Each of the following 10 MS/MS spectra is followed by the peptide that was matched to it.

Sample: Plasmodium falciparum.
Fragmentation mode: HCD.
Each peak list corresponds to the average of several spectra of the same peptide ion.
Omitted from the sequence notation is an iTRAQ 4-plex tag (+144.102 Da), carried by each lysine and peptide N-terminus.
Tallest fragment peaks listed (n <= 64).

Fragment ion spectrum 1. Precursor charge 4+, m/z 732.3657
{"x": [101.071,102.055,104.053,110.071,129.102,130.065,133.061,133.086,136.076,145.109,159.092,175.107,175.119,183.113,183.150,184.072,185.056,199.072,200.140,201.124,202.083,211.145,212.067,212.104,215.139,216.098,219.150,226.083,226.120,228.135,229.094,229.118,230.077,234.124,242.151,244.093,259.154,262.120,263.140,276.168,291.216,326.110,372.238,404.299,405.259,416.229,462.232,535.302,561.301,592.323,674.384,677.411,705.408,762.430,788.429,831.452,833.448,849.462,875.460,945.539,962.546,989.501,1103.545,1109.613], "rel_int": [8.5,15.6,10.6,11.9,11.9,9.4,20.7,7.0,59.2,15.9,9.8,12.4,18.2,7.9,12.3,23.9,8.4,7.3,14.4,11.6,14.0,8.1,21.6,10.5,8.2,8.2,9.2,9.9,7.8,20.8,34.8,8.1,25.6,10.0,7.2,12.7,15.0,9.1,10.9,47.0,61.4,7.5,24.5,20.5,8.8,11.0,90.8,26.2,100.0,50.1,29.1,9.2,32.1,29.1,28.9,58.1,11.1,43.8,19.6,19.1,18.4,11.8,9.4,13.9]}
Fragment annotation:
m/z 175.119: y1
m/z 276.168: y2
m/z 462.232: y4
m/z 561.301: y5
m/z 674.384: y6
m/z 788.429: y7
m/z 875.460: y8
m/z 989.501: y9
m/z 1103.545: y10
m/z 259.154: b1
m/z 372.238: b2
m/z 535.302: b3
m/z 592.323: b4
m/z 705.408: b5
m/z 762.430: b6
m/z 849.462: b7
m/z 962.546: b8
m/z 1109.613: b9
m/z 831.452: b7-H2O
m/z 677.411: a5
m/z 183.113: int(SL-H2O)
m/z 184.072: int(NS-H2O)
m/z 200.140: int(NI-CO)
m/z 201.124: int(SL)
m/z 202.083: int(NS)
m/z 216.098: int(TN)
m/z 228.135: int(NI)
m/z 229.094: int(NN)
m/z 230.077: int(ND)
m/z 102.055: immonium E
m/z 136.076: immonium Y
m/z 145.109: cleaved tag
Sequence: NIYGLGSLFVNNNDGTNNSNIVGETR (very high)
PTMs: only the fixed ones | Formula: C121[13C]3H196N37[15N]O44 | Residues whose order the peaks leave open: V10-T16, G23-E24

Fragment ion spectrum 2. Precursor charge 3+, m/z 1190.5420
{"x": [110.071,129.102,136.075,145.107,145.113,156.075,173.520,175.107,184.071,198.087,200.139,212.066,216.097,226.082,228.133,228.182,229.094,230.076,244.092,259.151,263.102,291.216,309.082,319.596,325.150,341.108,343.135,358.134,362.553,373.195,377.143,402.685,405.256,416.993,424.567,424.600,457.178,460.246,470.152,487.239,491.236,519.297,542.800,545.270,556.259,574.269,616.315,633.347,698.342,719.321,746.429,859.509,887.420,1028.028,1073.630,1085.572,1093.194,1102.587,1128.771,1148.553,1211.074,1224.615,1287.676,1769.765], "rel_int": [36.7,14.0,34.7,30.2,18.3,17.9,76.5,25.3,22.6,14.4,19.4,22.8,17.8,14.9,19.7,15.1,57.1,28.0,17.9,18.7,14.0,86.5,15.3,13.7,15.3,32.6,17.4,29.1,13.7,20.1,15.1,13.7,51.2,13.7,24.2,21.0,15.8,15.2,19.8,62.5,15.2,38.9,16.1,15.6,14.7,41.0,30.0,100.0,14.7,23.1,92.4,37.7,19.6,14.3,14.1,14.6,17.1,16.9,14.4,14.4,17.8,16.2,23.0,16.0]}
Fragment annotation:
m/z 291.216: y1
m/z 405.256: y2
m/z 519.297: y3
m/z 633.347: y4
m/z 746.429: y5
m/z 859.509: y6
m/z 1102.587: y8
m/z 1287.676: y10
m/z 259.151: b1
m/z 373.195: b2
m/z 487.239: b3
m/z 574.269: b4
m/z 616.315: y4-NH3
m/z 1085.572: y8-NH3
m/z 542.800: y8-H2O++
m/z 556.259: b4-H2O
m/z 719.321: b5-H2O
m/z 200.139: int(IN-CO)
m/z 216.097: int(NE-CO)
m/z 226.082: int(NE-H2O)
m/z 228.133: int(IN)
m/z 229.094: int(NN)
m/z 230.076: int(ND)
m/z 244.092: int(NE)
m/z 263.102: int(DF)
m/z 343.135: int(NNN)
m/z 358.134: int(NNE)
m/z 377.143: int(NDF)
m/z 457.178: int(NNNN)
m/z 136.075: immonium Y
m/z 145.107: cleaved tag
Sequence: NNNSYNNNNNNNEENDFLANDQIINNNK (high)
PTMs: only the fixed ones | Formula: C139[13C]6H221N47[15N]2O57 | Residues whose order the peaks leave open: Y5-L18, A19-N20, D21-Q22

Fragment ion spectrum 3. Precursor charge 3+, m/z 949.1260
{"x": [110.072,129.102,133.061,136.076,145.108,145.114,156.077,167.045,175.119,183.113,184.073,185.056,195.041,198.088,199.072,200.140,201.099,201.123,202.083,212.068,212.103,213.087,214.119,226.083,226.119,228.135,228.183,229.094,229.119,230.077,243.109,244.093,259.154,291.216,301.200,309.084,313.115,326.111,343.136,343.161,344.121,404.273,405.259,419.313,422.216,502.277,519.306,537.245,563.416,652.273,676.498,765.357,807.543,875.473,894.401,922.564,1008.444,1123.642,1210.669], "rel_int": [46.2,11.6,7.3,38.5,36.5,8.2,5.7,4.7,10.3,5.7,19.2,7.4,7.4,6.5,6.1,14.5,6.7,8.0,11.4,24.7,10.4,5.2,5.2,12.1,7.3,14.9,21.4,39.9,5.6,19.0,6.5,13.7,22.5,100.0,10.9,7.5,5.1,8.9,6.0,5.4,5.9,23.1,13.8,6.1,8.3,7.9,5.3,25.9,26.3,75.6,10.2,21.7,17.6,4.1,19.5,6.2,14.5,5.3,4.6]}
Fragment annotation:
m/z 291.216: y1
m/z 563.416: y2
m/z 676.498: y3
m/z 807.543: y4
m/z 404.273: y4++
m/z 922.564: y5
m/z 1123.642: y7
m/z 1210.669: y8
m/z 259.154: b1
m/z 422.216: b2
m/z 537.245: b3
m/z 652.273: b4
m/z 765.357: b5
m/z 894.401: b6
m/z 1008.444: b7
m/z 184.073: int(NS-H2O)
m/z 200.140: int(NL-CO)
m/z 201.099: int(NN-CO)
m/z 201.123: int(DI-CO)
m/z 202.083: int(NS)
m/z 226.083: int(EN-H2O)
m/z 228.135: int(NL)
m/z 229.094: int(NN)
m/z 229.119: int(DI)
m/z 230.077: int(DN)
m/z 244.093: int(EN)
m/z 343.136: int(NNN)
m/z 344.121: int(DNN)
m/z 136.076: immonium Y
m/z 145.108: cleaved tag
Sequence: NYDDIENLGDNNNSSNDMLKK (very high)
PTMs: only the fixed ones | Formula: C109[13C]9H189N32[15N]3O44S | Residues whose order the peaks leave open: L8-N13, S15-N16

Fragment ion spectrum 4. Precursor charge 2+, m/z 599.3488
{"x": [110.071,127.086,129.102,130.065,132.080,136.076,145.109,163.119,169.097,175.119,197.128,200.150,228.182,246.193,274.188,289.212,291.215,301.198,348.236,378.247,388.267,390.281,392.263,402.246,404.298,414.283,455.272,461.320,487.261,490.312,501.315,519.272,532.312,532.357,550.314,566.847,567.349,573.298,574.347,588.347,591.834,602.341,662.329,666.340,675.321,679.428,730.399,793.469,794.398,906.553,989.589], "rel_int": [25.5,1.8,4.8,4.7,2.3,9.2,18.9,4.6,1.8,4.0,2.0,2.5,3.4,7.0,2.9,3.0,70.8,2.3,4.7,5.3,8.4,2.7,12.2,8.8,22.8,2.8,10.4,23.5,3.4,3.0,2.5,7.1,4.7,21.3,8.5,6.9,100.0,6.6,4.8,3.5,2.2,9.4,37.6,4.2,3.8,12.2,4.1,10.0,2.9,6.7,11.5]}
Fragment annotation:
m/z 291.215: y1
m/z 404.298: y2
m/z 461.320: y3
m/z 532.357: y4
m/z 679.428: y5
m/z 793.469: y6
m/z 906.553: y7
m/z 519.272: b3
m/z 666.340: b4
m/z 794.398: b6
m/z 274.188: y1-NH3
m/z 455.272: b3-CH4SO
m/z 602.341: b4-CH4SO
m/z 730.399: b6-CH4SO
m/z 567.349: p-CH4SO++
m/z 145.109: cleaved tag
Sequence: M(ox)LNFAGIK (very high)
PTMs: oxidation on M1 | Formula: C49[13C]6H92N12[15N]2O13S | Residues whose order the peaks leave open: none

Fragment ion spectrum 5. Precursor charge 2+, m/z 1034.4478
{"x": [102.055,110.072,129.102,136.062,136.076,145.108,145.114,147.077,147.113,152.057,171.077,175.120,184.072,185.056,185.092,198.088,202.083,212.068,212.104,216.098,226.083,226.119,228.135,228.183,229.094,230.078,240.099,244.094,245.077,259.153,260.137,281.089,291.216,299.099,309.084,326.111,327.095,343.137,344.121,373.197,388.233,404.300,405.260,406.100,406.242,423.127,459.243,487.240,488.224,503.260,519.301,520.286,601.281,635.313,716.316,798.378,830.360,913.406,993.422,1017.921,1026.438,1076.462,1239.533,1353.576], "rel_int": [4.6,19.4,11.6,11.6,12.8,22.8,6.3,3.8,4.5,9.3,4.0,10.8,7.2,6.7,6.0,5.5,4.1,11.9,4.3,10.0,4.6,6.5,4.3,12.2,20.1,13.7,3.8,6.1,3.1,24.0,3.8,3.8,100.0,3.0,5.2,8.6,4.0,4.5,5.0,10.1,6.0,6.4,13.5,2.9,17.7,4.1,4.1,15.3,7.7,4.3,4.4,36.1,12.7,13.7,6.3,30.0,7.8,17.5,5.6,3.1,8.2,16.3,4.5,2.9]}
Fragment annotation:
m/z 291.216: y1
m/z 406.242: y2
m/z 520.286: y3
m/z 635.313: y4
m/z 798.378: y5
m/z 913.406: y6
m/z 1076.462: y7
m/z 1239.533: y8
m/z 1353.576: y9
m/z 259.153: b1
m/z 373.197: b2
m/z 487.240: b3
m/z 601.281: b4
m/z 388.233: y2-H2O
m/z 503.260: y3-NH3
m/z 459.243: a3
m/z 202.083: int(DN-CO)
m/z 229.094: int(NN)
m/z 230.078: int(DN)
m/z 343.137: int(NNN)
m/z 136.076: immonium Y
m/z 145.108: cleaved tag
Sequence: NNNNNNYYDYDNDK (very high)
PTMs: only the fixed ones | Formula: C81[13C]6H122N24[15N]2O33 | Residues whose order the peaks leave open: none

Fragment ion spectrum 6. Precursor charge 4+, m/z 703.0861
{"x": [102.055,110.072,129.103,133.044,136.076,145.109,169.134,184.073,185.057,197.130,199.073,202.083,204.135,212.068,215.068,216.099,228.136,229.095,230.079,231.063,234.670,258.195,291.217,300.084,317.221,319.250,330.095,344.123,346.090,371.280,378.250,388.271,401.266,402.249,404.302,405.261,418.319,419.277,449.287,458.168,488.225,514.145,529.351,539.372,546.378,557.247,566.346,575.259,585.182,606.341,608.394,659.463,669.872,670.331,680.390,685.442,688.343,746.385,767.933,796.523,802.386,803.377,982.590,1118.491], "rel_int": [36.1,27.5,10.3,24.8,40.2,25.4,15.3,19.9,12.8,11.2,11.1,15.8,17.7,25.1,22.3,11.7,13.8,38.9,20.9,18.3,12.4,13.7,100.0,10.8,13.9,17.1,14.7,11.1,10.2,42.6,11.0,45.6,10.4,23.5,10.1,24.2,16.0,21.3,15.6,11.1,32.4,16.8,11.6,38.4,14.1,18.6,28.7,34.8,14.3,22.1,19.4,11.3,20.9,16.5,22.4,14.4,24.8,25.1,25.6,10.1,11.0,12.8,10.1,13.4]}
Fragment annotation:
m/z 291.217: y1
m/z 419.277: y2
m/z 566.346: y3
m/z 680.390: y4
m/z 488.225: b3
m/z 575.259: b4
m/z 688.343: b5
m/z 802.386: b6
m/z 401.266: y2-H2O
m/z 402.249: y2-NH3
m/z 557.247: b4-H2O
m/z 670.331: b5-H2O
m/z 344.123: int(NND)
m/z 458.168: int(NNND)
m/z 102.055: immonium E
m/z 145.109: cleaved tag
Sequence: NNDSLNGEEINNNDLNNTNFQK (high)
PTMs: only the fixed ones | Formula: C109[13C]6H181N35[15N]2O45 | Residues whose order the peaks leave open: N1-D3, G7-T18

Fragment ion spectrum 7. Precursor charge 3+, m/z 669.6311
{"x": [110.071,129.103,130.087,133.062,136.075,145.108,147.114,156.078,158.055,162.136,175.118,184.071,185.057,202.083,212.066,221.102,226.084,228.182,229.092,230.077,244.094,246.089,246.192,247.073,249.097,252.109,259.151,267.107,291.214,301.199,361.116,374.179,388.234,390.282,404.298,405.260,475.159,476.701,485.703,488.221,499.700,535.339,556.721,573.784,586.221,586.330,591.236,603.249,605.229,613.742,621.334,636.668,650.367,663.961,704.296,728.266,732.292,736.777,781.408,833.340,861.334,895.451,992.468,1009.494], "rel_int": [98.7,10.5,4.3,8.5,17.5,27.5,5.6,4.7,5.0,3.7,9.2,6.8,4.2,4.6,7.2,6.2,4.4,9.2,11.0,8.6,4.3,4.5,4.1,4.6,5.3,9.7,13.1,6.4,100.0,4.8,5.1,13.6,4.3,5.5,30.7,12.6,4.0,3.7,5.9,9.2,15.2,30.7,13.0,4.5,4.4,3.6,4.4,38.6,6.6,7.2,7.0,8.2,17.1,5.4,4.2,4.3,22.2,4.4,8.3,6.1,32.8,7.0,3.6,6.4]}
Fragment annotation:
m/z 291.214: y1
m/z 404.298: y2
m/z 535.339: y3
m/z 650.367: y4
m/z 781.408: y5
m/z 895.451: y6
m/z 1009.494: y7
m/z 573.784: y8++
m/z 259.151: b1
m/z 374.179: b2
m/z 488.221: b3
m/z 603.249: b4
m/z 732.292: b5
m/z 861.334: b6
m/z 499.700: b7++
m/z 556.721: b8++
m/z 613.742: b9++
m/z 736.777: b11++
m/z 992.468: y7-NH3
m/z 586.221: b4-NH3
m/z 605.229: b9-NH3++
m/z 728.266: b11-NH3++
m/z 704.296: a5
m/z 833.340: a6
m/z 663.961: p-NH3+++
m/z 202.083: int(DN-CO)
m/z 229.092: int(NN)
m/z 230.077: int(DN)
m/z 246.089: int(NM)
m/z 247.073: int(MD)
m/z 249.097: int(EH-H2O)
m/z 252.109: int(HN)
m/z 267.107: int(EH)
m/z 361.116: int(NMD)
m/z 475.159: int(NNMD)
m/z 110.071: immonium H
m/z 145.108: cleaved tag
Sequence: NDNDEEHNNMDMIK (very high)
PTMs: only the fixed ones | Formula: C74[13C]6H127N23[15N]2O31S2 | Residues whose order the peaks leave open: none

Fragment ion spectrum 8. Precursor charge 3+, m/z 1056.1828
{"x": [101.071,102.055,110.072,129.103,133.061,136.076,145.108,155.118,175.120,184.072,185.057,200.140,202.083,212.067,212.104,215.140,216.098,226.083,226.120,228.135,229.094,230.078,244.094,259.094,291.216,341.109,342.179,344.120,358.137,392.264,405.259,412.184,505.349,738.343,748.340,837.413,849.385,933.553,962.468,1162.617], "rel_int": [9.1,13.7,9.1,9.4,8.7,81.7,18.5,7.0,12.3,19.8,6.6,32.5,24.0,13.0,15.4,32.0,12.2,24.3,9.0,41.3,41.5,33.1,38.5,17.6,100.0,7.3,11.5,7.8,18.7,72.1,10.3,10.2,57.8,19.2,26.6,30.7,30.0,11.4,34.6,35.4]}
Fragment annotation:
m/z 291.216: y1
m/z 392.264: y2
m/z 505.349: y3
m/z 933.553: y7
m/z 1162.617: y9
m/z 748.340: b6
m/z 849.385: b7
m/z 962.468: b8
m/z 342.179: int(NIN)
m/z 358.137: int(NEN)
m/z 102.055: immonium E
m/z 145.108: cleaved tag
Sequence: SSNSNNTINENIEESNINDSNNIITK (high)
PTMs: only the fixed ones | Formula: C122[13C]6H212N38[15N]2O53 | Residues whose order the peaks leave open: S1-N6, N9-I17, N18-D19, S20-I23

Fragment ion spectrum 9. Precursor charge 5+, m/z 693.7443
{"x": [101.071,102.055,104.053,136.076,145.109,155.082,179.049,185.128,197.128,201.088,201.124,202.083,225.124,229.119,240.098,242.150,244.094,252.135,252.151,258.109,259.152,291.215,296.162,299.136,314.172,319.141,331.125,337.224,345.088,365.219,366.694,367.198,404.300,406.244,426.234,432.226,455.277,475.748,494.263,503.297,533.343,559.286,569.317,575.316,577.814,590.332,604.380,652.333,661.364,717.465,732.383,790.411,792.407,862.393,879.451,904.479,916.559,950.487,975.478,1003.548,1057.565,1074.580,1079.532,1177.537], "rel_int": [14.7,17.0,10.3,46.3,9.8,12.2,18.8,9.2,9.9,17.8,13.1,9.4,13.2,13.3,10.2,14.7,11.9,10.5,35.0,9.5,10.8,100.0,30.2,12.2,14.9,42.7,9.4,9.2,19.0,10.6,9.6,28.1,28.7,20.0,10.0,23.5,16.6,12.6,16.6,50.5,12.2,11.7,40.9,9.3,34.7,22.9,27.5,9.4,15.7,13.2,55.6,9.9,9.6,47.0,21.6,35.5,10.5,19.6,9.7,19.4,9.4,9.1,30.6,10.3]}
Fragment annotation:
m/z 291.215: y1
m/z 406.244: y2
m/z 503.297: y3
m/z 252.151: y3++
m/z 590.332: y4
m/z 661.364: y5
m/z 790.411: y6
m/z 1057.565: y9
m/z 577.814: y10++
m/z 792.407: y14++
m/z 259.152: b1
m/z 455.277: b3
m/z 569.317: b4
m/z 732.383: b5
m/z 879.451: b6
m/z 950.487: b7
m/z 1079.532: b8
m/z 155.082: int(PG)
m/z 185.128: int(IA)
m/z 197.128: int(PV)
m/z 201.088: int(AE)
m/z 201.124: int(EV-CO)
m/z 202.083: int(SN)
m/z 229.119: int(EV)
m/z 240.098: int(EQ-H2O)
m/z 242.150: int(QI)
m/z 252.135: int(PPG)
m/z 258.109: int(EQ)
m/z 296.162: int(IEA-H2O)
m/z 299.136: int(PSN)
m/z 314.172: int(IEA)
m/z 365.219: int(PPGI)
m/z 494.263: int(PPGIE)
m/z 101.071: immonium Q
m/z 102.055: immonium E
m/z 104.053: immonium M
m/z 136.076: immonium Y
m/z 145.109: cleaved tag
Sequence: NPVNYFAEVEQIAFDPSNMPPGIEASPDK (very high)
PTMs: only the fixed ones | Formula: C150[13C]6H234N36[15N]2O49S | Residues whose order the peaks leave open: P2-V3, V9-D15, P16-M19, P21-I23

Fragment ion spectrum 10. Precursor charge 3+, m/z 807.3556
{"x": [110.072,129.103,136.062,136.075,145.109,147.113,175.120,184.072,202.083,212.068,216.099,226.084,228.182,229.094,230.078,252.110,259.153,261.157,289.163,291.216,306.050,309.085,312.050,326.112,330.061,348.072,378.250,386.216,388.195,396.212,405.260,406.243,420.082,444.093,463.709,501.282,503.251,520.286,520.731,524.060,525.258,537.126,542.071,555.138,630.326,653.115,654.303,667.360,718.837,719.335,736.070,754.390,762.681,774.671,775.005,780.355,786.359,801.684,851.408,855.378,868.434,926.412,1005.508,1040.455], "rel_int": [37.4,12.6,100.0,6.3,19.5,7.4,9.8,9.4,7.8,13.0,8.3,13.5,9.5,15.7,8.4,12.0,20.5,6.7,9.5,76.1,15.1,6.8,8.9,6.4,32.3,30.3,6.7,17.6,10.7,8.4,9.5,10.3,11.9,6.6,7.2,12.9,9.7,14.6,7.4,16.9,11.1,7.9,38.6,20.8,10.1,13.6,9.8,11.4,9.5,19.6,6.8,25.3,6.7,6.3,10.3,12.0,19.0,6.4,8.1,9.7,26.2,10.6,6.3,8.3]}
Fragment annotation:
m/z 291.216: y1
m/z 406.243: y2
m/z 520.286: y3
m/z 667.360: y4
m/z 754.390: y5
m/z 868.434: y6
m/z 503.251: y7++
m/z 259.153: b1
m/z 396.212: b2
m/z 525.258: b3
m/z 654.303: b4
m/z 855.378: b6
m/z 926.412: b7
m/z 463.709: b7++
m/z 1040.455: b8
m/z 520.731: b8++
m/z 851.408: y6-NH3
m/z 801.684: p-NH3+++
m/z 110.072: immonium H
m/z 145.109: cleaved tag
Sequence: NHEESNANM(ox)NNHNSFNDK (very high)
PTMs: oxidation on M9 | Formula: C91[13C]6H146N32[15N]2O37S | Residues whose order the peaks leave open: S5-N6, M9-N11